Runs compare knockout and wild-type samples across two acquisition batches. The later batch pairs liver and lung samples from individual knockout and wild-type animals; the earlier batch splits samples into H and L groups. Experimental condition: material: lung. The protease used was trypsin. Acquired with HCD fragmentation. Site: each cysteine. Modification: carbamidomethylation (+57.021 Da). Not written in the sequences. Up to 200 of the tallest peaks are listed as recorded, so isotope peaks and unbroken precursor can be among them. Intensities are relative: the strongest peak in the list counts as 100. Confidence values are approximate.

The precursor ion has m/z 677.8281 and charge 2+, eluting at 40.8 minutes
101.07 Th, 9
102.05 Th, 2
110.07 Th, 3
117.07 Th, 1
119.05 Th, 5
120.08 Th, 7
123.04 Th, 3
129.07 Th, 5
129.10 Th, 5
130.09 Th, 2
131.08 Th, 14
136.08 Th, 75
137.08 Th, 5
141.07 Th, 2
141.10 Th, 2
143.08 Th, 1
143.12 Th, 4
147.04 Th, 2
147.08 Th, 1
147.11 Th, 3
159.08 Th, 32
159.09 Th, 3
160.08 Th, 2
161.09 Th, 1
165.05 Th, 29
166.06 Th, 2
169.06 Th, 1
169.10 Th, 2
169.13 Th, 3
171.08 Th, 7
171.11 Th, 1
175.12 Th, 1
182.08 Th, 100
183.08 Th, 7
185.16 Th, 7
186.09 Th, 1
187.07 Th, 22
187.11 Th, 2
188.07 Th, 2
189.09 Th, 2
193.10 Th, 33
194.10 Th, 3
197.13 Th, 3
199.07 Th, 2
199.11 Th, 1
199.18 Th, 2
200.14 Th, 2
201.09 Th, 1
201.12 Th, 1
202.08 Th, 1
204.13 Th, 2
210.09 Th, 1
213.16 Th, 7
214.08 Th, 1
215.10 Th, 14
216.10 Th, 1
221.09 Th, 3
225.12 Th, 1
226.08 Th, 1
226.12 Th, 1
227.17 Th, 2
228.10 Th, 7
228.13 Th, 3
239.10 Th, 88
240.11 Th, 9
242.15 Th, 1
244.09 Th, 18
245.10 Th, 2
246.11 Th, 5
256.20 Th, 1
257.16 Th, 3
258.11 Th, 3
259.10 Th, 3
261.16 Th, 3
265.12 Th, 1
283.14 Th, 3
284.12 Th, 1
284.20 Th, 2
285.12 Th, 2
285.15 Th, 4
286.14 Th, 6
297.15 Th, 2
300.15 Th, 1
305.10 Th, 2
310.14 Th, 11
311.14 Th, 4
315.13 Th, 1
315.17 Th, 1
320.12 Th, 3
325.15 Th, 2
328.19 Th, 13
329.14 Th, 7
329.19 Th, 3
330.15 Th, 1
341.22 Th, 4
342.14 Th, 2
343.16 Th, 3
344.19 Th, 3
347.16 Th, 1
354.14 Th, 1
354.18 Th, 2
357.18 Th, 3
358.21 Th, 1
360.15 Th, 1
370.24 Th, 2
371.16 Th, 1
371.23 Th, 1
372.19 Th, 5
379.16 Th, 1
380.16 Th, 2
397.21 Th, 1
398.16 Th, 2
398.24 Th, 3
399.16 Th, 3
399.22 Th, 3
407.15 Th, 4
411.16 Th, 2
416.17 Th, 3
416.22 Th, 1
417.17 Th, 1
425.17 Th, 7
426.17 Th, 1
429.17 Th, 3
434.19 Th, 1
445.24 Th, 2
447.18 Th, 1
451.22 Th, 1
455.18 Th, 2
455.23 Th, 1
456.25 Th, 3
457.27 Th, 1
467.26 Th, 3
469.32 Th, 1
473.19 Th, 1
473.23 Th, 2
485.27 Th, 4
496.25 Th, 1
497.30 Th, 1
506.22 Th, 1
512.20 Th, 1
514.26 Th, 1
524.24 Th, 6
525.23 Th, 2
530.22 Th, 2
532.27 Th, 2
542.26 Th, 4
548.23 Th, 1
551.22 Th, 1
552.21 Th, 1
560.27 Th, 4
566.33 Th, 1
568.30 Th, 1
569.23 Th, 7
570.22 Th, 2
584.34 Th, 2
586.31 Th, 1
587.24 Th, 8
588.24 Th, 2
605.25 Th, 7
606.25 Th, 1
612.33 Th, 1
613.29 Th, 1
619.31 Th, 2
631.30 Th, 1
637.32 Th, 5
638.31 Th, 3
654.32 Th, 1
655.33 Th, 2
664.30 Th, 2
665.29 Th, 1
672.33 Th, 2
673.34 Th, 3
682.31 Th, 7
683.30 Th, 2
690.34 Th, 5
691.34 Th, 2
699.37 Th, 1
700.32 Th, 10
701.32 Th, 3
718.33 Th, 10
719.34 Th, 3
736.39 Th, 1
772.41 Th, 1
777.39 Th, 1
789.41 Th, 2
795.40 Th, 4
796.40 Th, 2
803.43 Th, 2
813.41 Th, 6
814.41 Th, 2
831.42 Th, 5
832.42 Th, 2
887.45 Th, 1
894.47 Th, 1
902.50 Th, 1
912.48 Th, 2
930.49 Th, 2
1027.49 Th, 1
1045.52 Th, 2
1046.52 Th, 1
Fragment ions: 182.08 [y1+ +Y] | 239.10 [y2+ +G] | 310.14 [y3+ +A] | 425.17 [y4+ +D] | 637.32 [y6+ +LV] | 159.08 [b2+ +SA] | 246.11 [b3+ +S] | 347.16 [b4+ +T] | 434.19 [b5+ +S] | 548.23 [b7+ +GG] | 605.25 [b8+ +G] | 718.33 [b9+ +I] | 831.42 [b10+ +L] | 930.49 [b11+ +V] | 1045.52 [b12+ +D] | 221.09 [y2-H2O+] | 407.15 [y4-H2O+] | 506.22 [y5-H2O+] | 619.31 [y6-H2O+] | 789.41 [y8-H2O+] | 141.07 [b2-H2O+] | 228.10 [b3-H2O+] | 329.14 [b4-H2O+] | 530.22 [b7-H2O+] | 587.24 [b8-H2O+] | 700.32 [b9-H2O+] | 813.41 [b10-H2O+] | 912.48 [b11-H2O+] | 131.08 [a2+] | 690.34 [a9+] | 803.43 [a10+] | 902.50 [a11+] | 101.07 [AG-CO internal] | 129.07 [AG internal] | 143.12 [GI-CO internal] | 161.09 [ST-CO internal] | 171.08 [ST-H2O internal] | 171.11 [GI internal] | 185.16 [LV-CO internal] | 187.07 [DA internal] | 187.11 [VD-CO internal] | 189.09 [ST internal] | 199.18 [IL-CO internal] | 202.08 [SGG internal] | 213.16 [LV internal] | 215.10 [VD internal] | 227.17 [IL internal] | 228.13 [GGI internal] | 244.09 [DAG internal] | 259.10 [SGGG internal] | 284.20 [GIL internal] | 285.15 [GGGI internal] | 286.14 [VDA internal] | 328.19 [LVD internal] | 341.22 [GGIL internal] | 343.16 [VDAG internal] | 399.22 [LVDA internal] | 136.08 [immonium Y] | 137.08 [immonium Y isotope] | 160.08 [b2+ isotope] | 183.08 [y1+ isotope] | 188.07 [DA internal isotope] | 240.11 [y2+ isotope] | 245.10 [DAG internal isotope] | 329.19 [LVD internal isotope] | 330.15 [b4-H2O+ isotope] | 426.17 [y4+ isotope] | 588.24 [b8-H2O+ isotope] | 606.25 [b8+ isotope] | 691.34 [a9+ isotope] | 701.32 [b9-H2O+ isotope] | 719.34 [b9+ isotope] | 814.41 [b10-H2O+ isotope] | 832.42 [b10+ isotope] | 1046.52 [b12+ isotope]
Putative peptide: SASTSGGGILVDAGY - 0.99
Modifications: none
Elemental formula: C57H91N15O23
Share of listed intensity explained: 66%
Backbone bonds with an ion: 12 of 14
Neutral mass: 1353.642 Da
Peptide ends: one end was not made by the enzyme
Residues whose order the peaks leave open: S1-A2